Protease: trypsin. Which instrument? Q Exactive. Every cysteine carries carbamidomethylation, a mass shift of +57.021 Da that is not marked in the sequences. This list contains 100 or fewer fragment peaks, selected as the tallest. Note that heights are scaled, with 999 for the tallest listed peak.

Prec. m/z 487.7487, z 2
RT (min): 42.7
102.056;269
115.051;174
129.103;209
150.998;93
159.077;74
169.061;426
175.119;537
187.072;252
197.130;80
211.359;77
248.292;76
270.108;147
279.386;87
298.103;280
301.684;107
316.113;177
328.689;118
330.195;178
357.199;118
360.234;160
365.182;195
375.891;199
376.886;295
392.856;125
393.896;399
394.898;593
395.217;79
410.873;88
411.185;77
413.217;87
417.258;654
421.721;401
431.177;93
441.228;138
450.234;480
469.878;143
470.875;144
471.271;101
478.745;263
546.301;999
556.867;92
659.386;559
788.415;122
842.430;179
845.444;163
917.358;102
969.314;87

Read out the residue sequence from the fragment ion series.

Precursor (2+) at m/z 487.7487: neutral mass 973.483 Da.

y series from the C-terminal end, starting value H2O + H+ (19.018):
y1 175.119: +156.101 = R
y 417.258: +242.139 = a gap that could be E + L/I, or K + N
y 546.301: +129.043 = E
y 659.386: +113.085 = L/I
y 845.444: +186.058 = a gap that could be A + D, or E + G
Step from the last y ion to MH+: 129.05 = E

b ions read from the N-terminal end; the starting point is a proton (1.007):
b 187.072: +186.065 = a gap that could be W, or A + D, or E + G
b 316.113: +129.041 = E

Across the two ladders, b 187.072 to the complement of y 845.444: 57.02 = G

Together the steps give EGELE<gap 242.139>R, with each open stretch written as its mass. L stands for leucine or isoleucine, which have the same mass.

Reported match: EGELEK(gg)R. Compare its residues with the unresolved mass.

The gap of 242.139 is K(gg), calculated 242.138.
Peptide mass: 973.483 Da (calculated).

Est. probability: 99%
Interpreted peaks: 546.30 -> y3, 417.26 -> y2, 659.39 -> y4, 175.12 -> y1, 169.06 -> b2-H2O, 298.10 -> b3-H2O, 102.06 -> a1, 478.75 -> prec-H2O(2+), 187.07 -> b2, 330.20 -> y4(2+), 316.11 -> b3, 845.44 -> y6, 411.19 -> b4-H2O, 159.08 -> a2